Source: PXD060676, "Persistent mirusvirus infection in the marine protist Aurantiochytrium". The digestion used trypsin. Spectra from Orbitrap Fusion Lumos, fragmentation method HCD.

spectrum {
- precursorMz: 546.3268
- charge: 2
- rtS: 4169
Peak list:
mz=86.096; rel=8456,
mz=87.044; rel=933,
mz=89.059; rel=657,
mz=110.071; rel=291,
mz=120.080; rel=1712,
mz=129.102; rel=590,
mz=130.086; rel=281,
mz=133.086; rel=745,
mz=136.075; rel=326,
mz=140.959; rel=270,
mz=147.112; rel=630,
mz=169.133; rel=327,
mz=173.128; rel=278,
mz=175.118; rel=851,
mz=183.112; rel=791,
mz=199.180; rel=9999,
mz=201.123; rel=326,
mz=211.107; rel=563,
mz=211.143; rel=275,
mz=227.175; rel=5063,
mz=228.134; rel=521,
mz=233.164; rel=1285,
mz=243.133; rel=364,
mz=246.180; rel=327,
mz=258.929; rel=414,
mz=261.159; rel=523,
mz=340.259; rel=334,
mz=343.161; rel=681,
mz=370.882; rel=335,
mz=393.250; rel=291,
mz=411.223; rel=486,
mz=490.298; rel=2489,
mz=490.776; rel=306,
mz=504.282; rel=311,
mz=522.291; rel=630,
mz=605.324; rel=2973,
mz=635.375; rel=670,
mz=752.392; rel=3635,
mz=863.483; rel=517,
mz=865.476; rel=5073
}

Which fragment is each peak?
199.18 a2 | 86.10 immonium L/I | 865.48 y7 | 227.18 b2 | 752.39 y6 | 605.32 y5 | 490.30 y4 | 120.08 immonium F | 233.16 int. LF-CO | 175.12 y1 | 261.16 int. LF | 340.26 b3

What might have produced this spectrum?
LILFDTTLR - confident, 98%

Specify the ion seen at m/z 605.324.
Peak at m/z 605.324, assigned y5: the last 5 residues (DTTLR), charge 1+.

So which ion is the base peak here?
For m/z 199.180, the assignment is a2: the first 2 residues (LI), charge 1+, minus CO.

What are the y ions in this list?
y1, y4, y5, y6 and y7.

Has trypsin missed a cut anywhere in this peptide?
None were missed.